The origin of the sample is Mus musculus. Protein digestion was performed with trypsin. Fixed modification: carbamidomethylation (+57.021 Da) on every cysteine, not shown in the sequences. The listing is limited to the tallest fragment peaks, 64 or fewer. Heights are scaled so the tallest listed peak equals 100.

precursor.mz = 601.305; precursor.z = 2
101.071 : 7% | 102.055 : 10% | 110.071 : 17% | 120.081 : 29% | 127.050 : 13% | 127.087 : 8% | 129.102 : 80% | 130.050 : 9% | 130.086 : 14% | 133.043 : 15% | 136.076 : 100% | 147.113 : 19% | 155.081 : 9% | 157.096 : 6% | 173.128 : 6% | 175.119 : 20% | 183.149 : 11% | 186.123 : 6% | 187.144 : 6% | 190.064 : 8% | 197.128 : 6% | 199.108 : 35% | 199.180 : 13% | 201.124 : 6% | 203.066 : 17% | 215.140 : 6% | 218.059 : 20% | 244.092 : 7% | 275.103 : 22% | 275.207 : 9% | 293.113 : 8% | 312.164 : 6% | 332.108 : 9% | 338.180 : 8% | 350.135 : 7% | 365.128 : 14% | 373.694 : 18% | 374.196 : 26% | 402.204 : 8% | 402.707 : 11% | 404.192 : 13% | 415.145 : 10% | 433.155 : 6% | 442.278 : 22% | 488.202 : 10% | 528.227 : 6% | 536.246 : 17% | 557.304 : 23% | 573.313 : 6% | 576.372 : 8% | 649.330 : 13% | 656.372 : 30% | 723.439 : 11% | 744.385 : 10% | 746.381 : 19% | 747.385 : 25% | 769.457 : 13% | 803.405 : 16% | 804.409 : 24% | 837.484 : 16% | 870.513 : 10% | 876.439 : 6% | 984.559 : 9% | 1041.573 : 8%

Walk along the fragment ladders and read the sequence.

From precursor m/z 601.305 and charge 2+, the neutral mass comes to 1200.595 Da.

Stepping through the y ions from the C-terminus, beginning from water plus a proton (19.018):
y1 147.113: +128.095 = K
y2 275.207: +128.094 = K
y ion 576.372: +301.165 = an unassigned stretch
y ion 723.439: +147.067 = F
y ion 837.484: +114.045 = N
y ion 984.559: +147.075 = F
y ion 1041.573: +57.014 = G
Last y ion to whole peptide (MH+): 160.03 = C(+57.02)

Take a proton (1.007) as the start and read the b series from the N-terminus:
b2 218.059: +217.052 = tentatively C(+57.02) + G, order unknown
b3 365.128: +147.069 = F

What the steps support is CGFNF[gap 301.165]KK; they leave the rest open.

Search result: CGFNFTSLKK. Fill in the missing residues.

The gap of 301.165 is TSL, calculated 301.164.
Its calculated mass is 1200.596 Da, and the precursor gives 1200.595.

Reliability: almost certain, 99%
Fragment assignments:
mz,ion
147.11,y1
275.21,y2
576.37,y5
723.44,y6
837.48,y7
984.56,y8
1041.57,y9
218.06,b2
365.13,b3
129.10,y1-H2O
130.09,y1-NH3
133.04,a1
190.06,a2
120.08,F immonium